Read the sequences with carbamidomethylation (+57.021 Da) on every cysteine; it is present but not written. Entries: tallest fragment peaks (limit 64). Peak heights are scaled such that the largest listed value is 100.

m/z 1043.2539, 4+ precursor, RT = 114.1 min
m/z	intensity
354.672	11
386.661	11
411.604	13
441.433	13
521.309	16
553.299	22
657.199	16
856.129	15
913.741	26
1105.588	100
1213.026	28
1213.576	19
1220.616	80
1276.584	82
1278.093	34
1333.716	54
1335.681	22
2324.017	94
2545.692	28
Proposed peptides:
1) SYPQHTIITEESGEHVGTDQDVQWVIDPLDGTTNFIK [0.60]
2) other [0.40]
Neutral mass: 4168.986 Da
Annotation: 1105.59 y10+, 1276.58 b23++, 1220.62 y11+, 553.30 y10++, 521.31 y4+

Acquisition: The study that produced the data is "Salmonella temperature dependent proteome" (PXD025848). Species sampled: Salmonella enterica subsp. enterica serovar Typhimurium str. 14028S. Sample details: strain: 14028s (NCTC 12023); genotype: wild type; material: whole cell lysate; treatment: growth temperature 20 °C; medium: LB medium. Enzyme: trypsin. Source instrument: Q Exactive.